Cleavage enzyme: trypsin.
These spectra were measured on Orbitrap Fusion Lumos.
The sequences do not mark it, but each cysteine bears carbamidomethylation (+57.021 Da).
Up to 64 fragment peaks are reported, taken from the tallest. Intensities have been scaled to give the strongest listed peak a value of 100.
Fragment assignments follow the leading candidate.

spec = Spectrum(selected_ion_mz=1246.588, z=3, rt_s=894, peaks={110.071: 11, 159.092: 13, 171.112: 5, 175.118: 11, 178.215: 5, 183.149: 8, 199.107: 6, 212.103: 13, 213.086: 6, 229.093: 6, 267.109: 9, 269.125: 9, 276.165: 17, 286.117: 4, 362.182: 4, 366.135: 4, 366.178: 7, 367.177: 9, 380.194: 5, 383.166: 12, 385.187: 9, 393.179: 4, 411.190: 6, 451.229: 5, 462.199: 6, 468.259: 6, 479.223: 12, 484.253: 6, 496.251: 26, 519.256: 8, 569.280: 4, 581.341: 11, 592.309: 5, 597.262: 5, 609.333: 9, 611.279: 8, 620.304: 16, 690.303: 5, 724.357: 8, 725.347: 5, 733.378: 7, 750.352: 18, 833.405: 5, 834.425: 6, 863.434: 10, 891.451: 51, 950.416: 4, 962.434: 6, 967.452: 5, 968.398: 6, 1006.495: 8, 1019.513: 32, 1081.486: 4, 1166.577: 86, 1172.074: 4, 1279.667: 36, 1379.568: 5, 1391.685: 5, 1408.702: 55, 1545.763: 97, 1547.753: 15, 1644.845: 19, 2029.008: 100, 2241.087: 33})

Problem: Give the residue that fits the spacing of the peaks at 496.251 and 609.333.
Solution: The peaks are 113.082 apart, matching leucine or isoleucine (L/I) with residue mass 113.084.

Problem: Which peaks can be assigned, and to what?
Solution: 175.118 [y1]; 276.165 [y2]; 519.256 [y4]; 620.304 [y5]; 733.378 [y6]; 834.425 [y7]; 891.451 [y8]; 1019.513 [y9]; 1166.577 [y10]; 1279.667 [y11]; 1408.702 [y12]; 1545.763 [y13]; 1644.845 [y14]; 2029.008 [y17]; 2241.087 [y19]; 496.251 [b5]; 609.333 [b6]; 724.357 [b7]; 967.452 [b9]; 1081.486 [b10]; 1391.685 [y12-NH3]; 1006.495 [y17-NH3^2]; 479.223 [b5-NH3]; 592.309 [b6-NH3]; 950.416 [b9-NH3]; 1379.568 [b13-NH3]; 183.149 [a2]; 468.259 [a5]; 581.341 [a6]; 171.112 [TP-CO internal]; 199.107 [TP internal]; 212.103 [PN internal]; 213.086 [PD internal]; 229.093 [NN internal]; 267.109 [HE internal]; 269.125 [PNG internal]; 362.182 [HEI-H2O internal]; 366.178 [VHE internal]; 367.177 [PTW-H2O internal]; 380.194 [HEI internal]; 383.166 [PNGN internal]; 385.187 [PTW internal]; 484.253 [PTWV internal]; 597.262 [PDPTW internal]; 611.279 [PNGNID internal]; 750.352 [PTWVHE internal]; 110.071 [immonium H]; 159.092 [immonium W]

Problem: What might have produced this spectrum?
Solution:
1. LPNGNIDNENNNSTPDPTWVHEIFQGTLTNETR | high

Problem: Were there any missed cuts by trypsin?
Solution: None present.

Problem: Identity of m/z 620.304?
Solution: The ion y5 gives the peak at m/z 620.304; it corresponds to the last 5 residues (TNETR), charge 1+.

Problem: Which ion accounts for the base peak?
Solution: The peak at m/z 2029.008 is y17: the last 17 residues (PTWVHEIFQGTLTNETR), charge 1+.

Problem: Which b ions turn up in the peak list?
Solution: b5, b6, b7, b9 and b10.